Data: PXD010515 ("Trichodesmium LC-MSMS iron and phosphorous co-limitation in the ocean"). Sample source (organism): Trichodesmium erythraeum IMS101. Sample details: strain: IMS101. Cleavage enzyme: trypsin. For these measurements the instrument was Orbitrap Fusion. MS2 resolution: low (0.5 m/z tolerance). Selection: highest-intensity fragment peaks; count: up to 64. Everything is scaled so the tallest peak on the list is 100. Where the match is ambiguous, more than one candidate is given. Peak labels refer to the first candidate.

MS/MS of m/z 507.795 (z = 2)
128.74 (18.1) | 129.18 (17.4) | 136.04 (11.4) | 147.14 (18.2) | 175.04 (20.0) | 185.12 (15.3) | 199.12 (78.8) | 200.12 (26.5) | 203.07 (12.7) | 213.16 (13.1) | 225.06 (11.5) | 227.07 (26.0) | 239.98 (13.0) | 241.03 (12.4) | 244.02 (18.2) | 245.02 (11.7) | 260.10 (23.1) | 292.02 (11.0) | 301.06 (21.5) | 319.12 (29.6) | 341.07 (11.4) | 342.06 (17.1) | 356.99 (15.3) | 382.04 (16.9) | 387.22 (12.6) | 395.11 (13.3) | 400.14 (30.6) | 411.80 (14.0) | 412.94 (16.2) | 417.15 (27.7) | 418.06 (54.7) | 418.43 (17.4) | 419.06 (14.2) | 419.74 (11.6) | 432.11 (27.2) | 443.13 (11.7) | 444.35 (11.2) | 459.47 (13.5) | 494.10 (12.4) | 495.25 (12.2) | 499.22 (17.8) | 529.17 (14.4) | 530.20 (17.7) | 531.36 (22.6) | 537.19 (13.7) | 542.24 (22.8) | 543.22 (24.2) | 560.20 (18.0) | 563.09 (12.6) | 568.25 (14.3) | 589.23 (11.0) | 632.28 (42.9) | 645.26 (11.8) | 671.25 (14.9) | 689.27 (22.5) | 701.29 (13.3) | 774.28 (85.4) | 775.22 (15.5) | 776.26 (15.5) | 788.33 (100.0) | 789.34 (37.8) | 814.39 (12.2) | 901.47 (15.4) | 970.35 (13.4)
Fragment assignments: 788.33 -> y7, 199.12 -> a2, 789.34 -> y7 isotope, 432.11 -> y4, 227.07 -> b2, 543.22 -> y5-NH3, 260.10 -> y2, 542.24 -> y5-H2O, 689.27 -> y6, 147.14 -> y1, 560.20 -> y5, 901.47 -> y8, 671.25 -> y6-H2O
Candidate: LIVEQGDIK (prob. 99%)
PTMs: none; Theoretical neutral mass: 1013.5757 Da; Intensity explained: 32%; Bonds covered: 7 of 8; From protein: Ribosomal protein L11 methyltransferase (prmA, Q10X25); Protein positions: 209-217; Order not fixed by the main ion series: G6-D7